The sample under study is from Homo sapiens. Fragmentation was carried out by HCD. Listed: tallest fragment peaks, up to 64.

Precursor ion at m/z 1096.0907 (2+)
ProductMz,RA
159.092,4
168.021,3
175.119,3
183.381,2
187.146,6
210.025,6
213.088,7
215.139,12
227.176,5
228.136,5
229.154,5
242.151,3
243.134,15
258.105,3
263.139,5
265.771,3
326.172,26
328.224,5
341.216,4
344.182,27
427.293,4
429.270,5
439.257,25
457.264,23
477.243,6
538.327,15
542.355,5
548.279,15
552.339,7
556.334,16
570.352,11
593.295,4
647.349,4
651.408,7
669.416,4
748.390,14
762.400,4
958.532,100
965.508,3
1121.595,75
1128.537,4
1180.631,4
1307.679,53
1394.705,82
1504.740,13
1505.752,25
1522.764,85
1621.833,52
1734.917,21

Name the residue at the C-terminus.
Residue: arginine (R).

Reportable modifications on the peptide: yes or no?
None to report.

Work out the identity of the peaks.
* 159.092 = immonium W
* 175.119 = y1
* 215.139 = a2
* 227.176 = int. IL
* 228.136 = int. VQ
* 243.134 = b2
* 326.172 = b3-H2O
* 328.224 = int. TIL
* 341.216 = int. LVQ
* 344.182 = b3
* 427.293 = int. TILV
* 429.270 = a4
* 439.257 = b4-H2O
* 457.264 = b4
* 477.243 = y4
* 542.355 = a5
* 548.279 = y5
* 552.339 = b5-H2O
* 570.352 = b5
* 647.349 = y6
* 651.408 = b6-H2O
* 669.416 = b6
* 748.390 = y7
* 958.532 = y9
* 1121.595 = y10
* 1307.679 = y11
* 1394.705 = y12
* 1522.764 = y13
* 1621.833 = y14
* 1734.917 = y15

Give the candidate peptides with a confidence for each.
  IETILVQSWYPITVATNSR	99%

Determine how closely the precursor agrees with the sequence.
That is an error of -0.7 ppm, since the calculated m/z is 1096.0915.